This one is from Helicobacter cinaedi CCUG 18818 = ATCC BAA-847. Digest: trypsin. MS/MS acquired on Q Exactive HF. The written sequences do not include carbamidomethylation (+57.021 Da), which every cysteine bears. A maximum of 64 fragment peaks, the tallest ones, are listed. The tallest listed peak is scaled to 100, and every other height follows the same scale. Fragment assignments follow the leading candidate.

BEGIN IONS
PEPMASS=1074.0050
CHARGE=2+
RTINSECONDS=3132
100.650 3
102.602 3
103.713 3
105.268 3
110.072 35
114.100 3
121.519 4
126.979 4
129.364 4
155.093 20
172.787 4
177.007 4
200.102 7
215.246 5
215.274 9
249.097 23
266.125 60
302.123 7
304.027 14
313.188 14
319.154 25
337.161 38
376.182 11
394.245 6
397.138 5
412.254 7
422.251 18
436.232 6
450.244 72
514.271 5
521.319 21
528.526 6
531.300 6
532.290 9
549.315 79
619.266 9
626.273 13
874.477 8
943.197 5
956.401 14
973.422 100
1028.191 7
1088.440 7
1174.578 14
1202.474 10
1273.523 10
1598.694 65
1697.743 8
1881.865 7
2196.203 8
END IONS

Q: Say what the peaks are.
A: 110.072 is immonium H | 200.102 is internal QA | 249.097 is b2-NH3 | 266.125 is b2 | 313.188 is internal QAI | 319.154 is b3-H2O | 337.161 is b3 | 376.182 is y3 | 412.254 is internal QAIV | 422.251 is a4 | 450.244 is b4 | 521.319 is a5 | 531.300 is b5-H2O | 532.290 is b5-NH3 | 549.315 is b5 | 619.266 is y5 | 626.273 is internal PEVAND | 874.477 is b8 | 956.401 is y8-NH3 | 973.422 is y8 | 1088.440 is y9 | 1174.578 is b11 | 1202.474 is y10 | 1273.523 is y11 | 1598.694 is y14 | 1697.743 is y15 | 1881.865 is y17

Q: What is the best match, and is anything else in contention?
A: HQAIVPEVANDPQENENDK
Estimated confidence: near certain, 99%
Lower-ranked matches: -

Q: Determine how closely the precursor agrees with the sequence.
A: Computed m/z 1074.0036, giving +1.3 ppm error.

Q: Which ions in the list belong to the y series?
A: y3, y5, y8, y9, y10, y11, y14, y15 and y17.

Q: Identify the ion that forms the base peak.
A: m/z 973.422 is due to y8, that is, the last 8 residues (PQENENDK), charge 1+.

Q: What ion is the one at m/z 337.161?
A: The ion at m/z 337.161 is b3, corresponding to the first 3 residues (HQA), charge 1+.